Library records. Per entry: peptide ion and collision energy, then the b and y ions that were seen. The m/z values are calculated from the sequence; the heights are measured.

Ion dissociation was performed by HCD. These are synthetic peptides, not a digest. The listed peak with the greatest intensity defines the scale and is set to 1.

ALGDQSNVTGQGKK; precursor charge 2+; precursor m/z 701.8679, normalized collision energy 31
147.11 = 0.14 (y1)
185.13 = 0.44 (b2)
242.15 = 0.13 (b3)
275.21 = 0.05 (y2)
332.23 = 0.28 (y3)
357.18 = 0.21 (b4)
459.75 = 0.03 (y9++)
460.29 = 0.07 (y4)
485.24 = 0.10 (b5)
517.31 = 0.44 (y5)
523.78 = 0.21 (y10++)
572.27 = 0.07 (b6)
581.30 = 0.18 (y11++)
609.81 = 1.00 (y12++)
618.36 = 0.84 (y6)
666.35 = 0.41 (y13++)
686.31 = 0.04 (b7)
717.43 = 0.26 (y7)
785.38 = 0.10 (b8)
831.47 = 0.41 (y8)
886.43 = 0.04 (b9)
918.50 = 0.94 (y9)
1046.56 = 0.31 (y10)
1071.51 = 0.03 (b11)
1128.53 = 0.01 (b12)
1161.59 = 0.14 (y11)
1218.61 = 0.73 (y12)

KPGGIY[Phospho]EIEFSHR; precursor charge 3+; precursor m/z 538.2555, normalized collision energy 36
156.59 = 0.03 (y2++)
175.12 = 0.37 (y1)
200.11 = 0.05 (y3++)
226.15 = 0.14 (b2)
273.64 = 0.11 (y4++)
283.18 = 0.02 (b3)
312.18 = 0.18 (y2)
338.16 = 0.02 (y5++)
394.71 = 0.01 (y6++)
399.21 = 0.54 (y3)
413.18 = 0.05 (b7++)
453.28 = 0.21 (b5)
546.28 = 1.00 (y4)
675.32 = 0.93 (y5)
694.31 = 0.05 (y11++)
696.31 = 0.24 (b6)
742.83 = 0.09 (y12++)
788.40 = 0.16 (y6)
825.35 = 0.69 (b7)
917.45 = 0.10 (y7)
938.44 = 0.19 (b8)
1067.48 = 0.07 (b9)
1160.48 = 0.08 (y8)
1387.60 = 0.02 (y11)

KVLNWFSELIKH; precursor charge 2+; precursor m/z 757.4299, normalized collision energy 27
156.08 = 1.00 (y1)
228.17 = 0.05 (b2)
284.17 = 0.24 (y2)
341.25 = 0.06 (b3)
397.26 = 0.06 (y3)
455.30 = 0.03 (b4)
510.34 = 0.04 (y4)
530.28 = 0.01 (y8++)
587.31 = 0.02 (y9++)
639.38 = 0.02 (y5)
641.38 = 0.06 (b5)
643.85 = 0.14 (y10++)
693.38 = 0.08 (y11++)
726.41 = 0.10 (y6)
788.45 = 0.06 (b6)
873.48 = 0.13 (y7)
875.48 = 0.02 (b7)
1004.52 = 0.08 (b8)
1059.56 = 0.08 (y8)
1117.60 = 0.16 (b9)
1173.61 = 0.10 (y9)
1230.69 = 0.28 (b10)
1286.69 = 0.09 (y10)
1358.78 = 0.12 (b11)
1385.76 = 0.02 (y11)

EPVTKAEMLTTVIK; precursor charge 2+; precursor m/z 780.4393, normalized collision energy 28
147.11 = 0.34 (y1)
227.10 = 0.09 (b2)
260.20 = 0.49 (y2)
326.17 = 0.09 (b3)
359.27 = 0.12 (y3)
427.22 = 0.09 (b4)
460.31 = 0.17 (y4)
555.31 = 0.08 (b5)
561.36 = 0.13 (y5)
567.33 = 0.12 (y10++)
601.31 = 0.03 (b11++)
617.86 = 0.37 (y11++)
626.35 = 0.10 (b6)
667.39 = 0.22 (y12++)
674.44 = 0.12 (y6)
715.92 = 1.00 (y13++)
755.39 = 0.06 (b7)
805.49 = 0.18 (y7)
934.53 = 0.37 (y8)
999.52 = 0.04 (b9)
1005.56 = 0.99 (y9)
1100.57 = 0.04 (b10)
1133.66 = 0.34 (y10)
1201.61 = 0.06 (b11)
1234.71 = 0.49 (y11)
1300.68 = 0.08 (b12)
1333.78 = 0.13 (y12)